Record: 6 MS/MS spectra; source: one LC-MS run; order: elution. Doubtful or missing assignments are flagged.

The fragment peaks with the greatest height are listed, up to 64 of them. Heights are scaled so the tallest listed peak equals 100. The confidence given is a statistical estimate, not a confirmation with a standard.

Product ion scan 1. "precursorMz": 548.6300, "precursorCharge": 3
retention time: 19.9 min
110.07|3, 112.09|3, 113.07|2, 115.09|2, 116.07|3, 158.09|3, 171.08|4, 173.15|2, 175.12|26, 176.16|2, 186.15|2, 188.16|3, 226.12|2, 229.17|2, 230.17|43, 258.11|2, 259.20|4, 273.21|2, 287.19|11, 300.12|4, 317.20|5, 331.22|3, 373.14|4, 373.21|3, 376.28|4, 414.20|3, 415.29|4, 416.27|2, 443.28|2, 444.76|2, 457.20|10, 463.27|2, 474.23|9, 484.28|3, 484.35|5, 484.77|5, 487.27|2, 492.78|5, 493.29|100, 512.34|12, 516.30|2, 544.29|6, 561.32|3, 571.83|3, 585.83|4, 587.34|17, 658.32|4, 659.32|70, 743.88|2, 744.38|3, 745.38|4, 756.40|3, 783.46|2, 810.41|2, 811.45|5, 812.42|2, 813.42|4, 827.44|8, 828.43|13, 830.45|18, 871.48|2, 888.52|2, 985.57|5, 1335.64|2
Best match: [TMT6plex]-GP[Oxidation]SGDPGK[TMT6plex]P[Oxidation]GER
Posterior probability: 75%
Could also be: nothing close
Ions assigned: 175.12 y1 | 474.23 y4 | 888.52 y6 | 444.76 y6²⁺ | 985.57 y7 | 493.29 y7²⁺ | 287.19 b1 | 487.27 b3 | 544.29 b4 | 659.32 b5 | 585.83 b8²⁺ | 158.09 y1-NH3 | 457.20 y4-NH3 | 871.48 y6-NH3 | 484.28 y7-H2O²⁺ | 484.77 y7-NH3²⁺ | 259.20 a1 | 516.30 a4 | 171.08 int(P[Oxidation]G) | 258.11 int(P[Oxidation]SG) | 300.12 int(P[Oxidation]GE) | 373.14 int(P[Oxidation]SGD) | 415.29 int(GK[TMT6plex]) | 512.34 int(PGK[TMT6plex]) | 811.45 int(PGK[TMT6plex]P[Oxidation]GE) | 112.09 imm(R-NH3) | 230.17 cleaved tag

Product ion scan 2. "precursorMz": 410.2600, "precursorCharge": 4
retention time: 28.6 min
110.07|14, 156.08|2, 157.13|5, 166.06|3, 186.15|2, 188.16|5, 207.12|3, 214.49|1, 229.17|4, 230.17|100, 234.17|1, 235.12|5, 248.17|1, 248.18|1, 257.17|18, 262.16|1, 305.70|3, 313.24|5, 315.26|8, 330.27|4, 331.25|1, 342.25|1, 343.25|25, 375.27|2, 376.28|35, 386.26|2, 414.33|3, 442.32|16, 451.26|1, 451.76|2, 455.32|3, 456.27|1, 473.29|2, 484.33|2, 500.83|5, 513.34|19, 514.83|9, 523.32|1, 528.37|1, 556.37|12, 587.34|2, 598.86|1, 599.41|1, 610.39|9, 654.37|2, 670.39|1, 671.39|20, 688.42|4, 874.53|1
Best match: [TMT6plex]-LVNDK[TMT6plex]PHK[TMT6plex]
Posterior probability: 90%
Could also be: nothing close
Ions assigned: 376.28 y1 | 513.34 y2 | 257.17 y2²⁺ | 610.39 y3 | 305.70 y3²⁺ | 484.33 y4²⁺ | 598.86 y6²⁺ | 343.25 b1 | 442.32 b2 | 556.37 b3 | 671.39 b4 | 514.83 b5²⁺ | 654.37 b4-NH3 | 315.26 a1 | 414.33 a2 | 528.37 a3 | 207.12 int(PH-CO) | 235.12 int(PH) | 455.32 int(K[TMT6plex]P) | 473.29 int(DK[TMT6plex]) | 587.34 int(NDK[TMT6plex]) | 110.07 imm(H) | 230.17 cleaved tag

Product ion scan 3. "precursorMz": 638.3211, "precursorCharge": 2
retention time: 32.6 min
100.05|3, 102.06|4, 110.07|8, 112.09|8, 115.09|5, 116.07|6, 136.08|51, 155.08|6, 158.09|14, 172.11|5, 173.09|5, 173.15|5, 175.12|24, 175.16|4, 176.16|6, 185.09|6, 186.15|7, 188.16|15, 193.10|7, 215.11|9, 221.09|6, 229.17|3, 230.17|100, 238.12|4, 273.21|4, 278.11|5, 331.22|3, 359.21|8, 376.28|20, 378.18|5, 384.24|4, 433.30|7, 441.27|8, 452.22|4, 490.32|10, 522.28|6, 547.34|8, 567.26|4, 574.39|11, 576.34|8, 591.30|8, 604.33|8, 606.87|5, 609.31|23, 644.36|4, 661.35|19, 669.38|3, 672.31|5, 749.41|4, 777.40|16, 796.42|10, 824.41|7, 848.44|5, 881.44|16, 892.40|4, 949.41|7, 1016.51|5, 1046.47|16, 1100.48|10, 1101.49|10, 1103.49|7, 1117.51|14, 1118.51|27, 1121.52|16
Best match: [TMT6plex]-PGGYGYGYGR
Posterior probability: 99%
Could also be: nothing close
Ions assigned: 175.12 y1 | 452.22 y4 | 672.31 y6 | 892.40 y8 | 949.41 y9 | 384.24 b2 | 441.27 b3 | 604.33 b4 | 661.35 b5 | 824.41 b6 | 881.44 b7 | 158.09 y1-NH3 | 215.11 y2-NH3 | 378.18 y3-NH3 | 576.34 a4 | 796.42 a6 | 278.11 int(GGY) | 112.09 imm(R-NH3) | 136.08 imm(Y) | 230.17 cleaved tag

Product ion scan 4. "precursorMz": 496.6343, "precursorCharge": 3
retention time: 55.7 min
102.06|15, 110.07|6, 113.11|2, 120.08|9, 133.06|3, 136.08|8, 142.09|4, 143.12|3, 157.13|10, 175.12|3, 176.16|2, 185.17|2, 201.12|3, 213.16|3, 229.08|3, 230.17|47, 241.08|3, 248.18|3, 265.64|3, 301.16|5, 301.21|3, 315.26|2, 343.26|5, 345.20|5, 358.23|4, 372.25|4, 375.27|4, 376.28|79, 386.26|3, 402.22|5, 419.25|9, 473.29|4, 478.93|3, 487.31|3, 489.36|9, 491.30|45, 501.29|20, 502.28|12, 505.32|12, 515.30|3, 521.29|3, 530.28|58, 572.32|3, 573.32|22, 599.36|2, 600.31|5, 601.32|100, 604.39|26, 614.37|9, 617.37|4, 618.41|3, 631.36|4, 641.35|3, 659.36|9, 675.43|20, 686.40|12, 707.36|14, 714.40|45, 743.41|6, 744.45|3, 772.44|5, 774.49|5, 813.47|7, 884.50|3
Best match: [TMT6plex]-N[Deamidated]GQALVALDK[TMT6plex]
Posterior probability: 99%
Could also be: nothing close
Ions assigned: 376.28 y1 | 491.30 y2 | 604.39 y3 | 675.43 y4 | 774.49 y5 | 345.20 b1 | 402.22 b2 | 530.28 b3 | 601.32 b4 | 714.40 b5 | 813.47 b6 | 884.50 b7 | 473.29 y2-H2O | 502.28 a3 | 573.32 a4 | 686.40 a5 | 744.45 p²⁺ | 185.17 int(LV-CO) | 213.16 int(LV) | 230.17 cleaved tag

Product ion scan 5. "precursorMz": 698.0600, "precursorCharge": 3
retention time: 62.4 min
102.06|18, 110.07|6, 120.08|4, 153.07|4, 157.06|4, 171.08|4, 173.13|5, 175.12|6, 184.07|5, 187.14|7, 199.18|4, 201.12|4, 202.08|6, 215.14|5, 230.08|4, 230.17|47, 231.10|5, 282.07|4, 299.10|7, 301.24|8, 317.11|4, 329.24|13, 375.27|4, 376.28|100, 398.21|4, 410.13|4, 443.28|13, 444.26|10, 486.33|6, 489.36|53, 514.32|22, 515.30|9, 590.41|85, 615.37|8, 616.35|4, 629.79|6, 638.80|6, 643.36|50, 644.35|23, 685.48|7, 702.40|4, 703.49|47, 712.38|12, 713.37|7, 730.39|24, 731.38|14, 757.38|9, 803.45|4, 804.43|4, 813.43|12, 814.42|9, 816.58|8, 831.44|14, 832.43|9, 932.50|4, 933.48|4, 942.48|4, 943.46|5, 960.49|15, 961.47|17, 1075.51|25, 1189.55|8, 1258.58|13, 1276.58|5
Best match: [TMT6plex]-VNAESTEN[Deamidated]NSLLTIK[TMT6plex]
Posterior probability: 95%
Could also be: nothing close
Ions assigned: 376.28 y1 | 489.36 y2 | 590.41 y3 | 703.49 y4 | 816.58 y5 | 329.24 b1 | 443.28 b2 | 514.32 b3 | 643.36 b4 | 730.39 b5 | 831.44 b6 | 960.49 b7 | 1075.51 b8 | 1189.55 b9 | 1276.58 b10 | 685.48 y4-H2O | 712.38 b5-H2O | 713.37 b5-NH3 | 813.43 b6-H2O | 814.42 b6-NH3 | 942.48 b7-H2O | 943.46 b7-NH3 | 1258.58 b10-H2O | 301.24 a1 | 486.33 a3 | 615.37 a4 | 702.40 a5 | 803.45 a6 | 932.50 a7 | 173.13 int(SL-CO) | 184.07 int(NS-H2O) | 187.14 int(LT-CO) | 201.12 int(SL) | 202.08 int(NS) | 215.14 int(LT) | 230.08 int(N[Deamidated]N) | 231.10 int(TE) | 299.10 int(N[Deamidated]NS-H2O) | 317.11 int(N[Deamidated]NS) | 102.06 imm(E) | 230.17 cleaved tag

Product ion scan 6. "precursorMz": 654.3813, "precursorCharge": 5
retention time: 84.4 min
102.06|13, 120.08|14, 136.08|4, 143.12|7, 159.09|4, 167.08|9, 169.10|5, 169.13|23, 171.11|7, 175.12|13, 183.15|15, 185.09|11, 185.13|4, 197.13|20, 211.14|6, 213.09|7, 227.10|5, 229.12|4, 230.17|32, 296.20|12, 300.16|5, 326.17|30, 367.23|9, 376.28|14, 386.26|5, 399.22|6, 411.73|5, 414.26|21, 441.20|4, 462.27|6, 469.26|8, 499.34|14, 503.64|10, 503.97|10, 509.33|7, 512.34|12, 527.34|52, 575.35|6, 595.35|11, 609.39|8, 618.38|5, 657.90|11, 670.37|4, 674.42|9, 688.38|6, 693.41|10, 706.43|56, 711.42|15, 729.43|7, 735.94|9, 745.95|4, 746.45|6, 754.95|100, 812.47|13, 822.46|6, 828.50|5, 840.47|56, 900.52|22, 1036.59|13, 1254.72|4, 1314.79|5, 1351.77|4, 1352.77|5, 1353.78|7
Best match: [TMT6plex]-PSLPSEPVVALDPIDPPGK[TMT6plex]PEVISVTR
Posterior probability: 99%
Could also be: nothing close
Ions assigned: 175.12 y1 | 462.27 y4 | 575.35 y5 | 674.42 y6 | 900.52 y8 | 1314.79 y10 | 657.90 y10²⁺ | 706.43 y11²⁺ | 754.95 y12²⁺ | 503.64 y12³⁺ | 812.47 y13²⁺ | 414.26 b2 | 527.34 b3 | 711.42 b5 | 840.47 b6 | 1036.59 b8 | 745.95 y12-H2O²⁺ | 746.45 y12-NH3²⁺ | 509.33 b3-H2O | 693.41 b5-H2O | 822.46 b6-H2O | 386.26 a2 | 499.34 a3 | 143.12 int(VA-CO) | 167.08 int(PS-H2O) | 169.13 int(PV-CO) | 171.11 int(VA) | 183.15 int(LP-CO) | 185.09 int(PS) | 185.13 int(AL) | 197.13 int(PV) | 211.14 int(LP) | 213.09 int(DP) | 227.10 int(EP) | 229.12 int(LD) | 296.20 int(PVV) | 300.16 int(ALD) | 326.17 int(EPV) | 367.23 int(PVVA) | 399.22 int(VALD) | 441.20 int(DPID) | 512.34 int(PGK[TMT6plex]) | 595.35 int(PVVALD) | 609.39 int(PPGK[TMT6plex]) | 102.06 imm(E) | 230.17 cleaved tag | 503.97 y12³⁺ M+1

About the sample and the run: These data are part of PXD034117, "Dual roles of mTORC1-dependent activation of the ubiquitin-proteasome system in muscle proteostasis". This one is from Mus musculus. Experimental condition: material: skeletal muscle. Digestion: trypsin. Acquired on Q Exactive HF.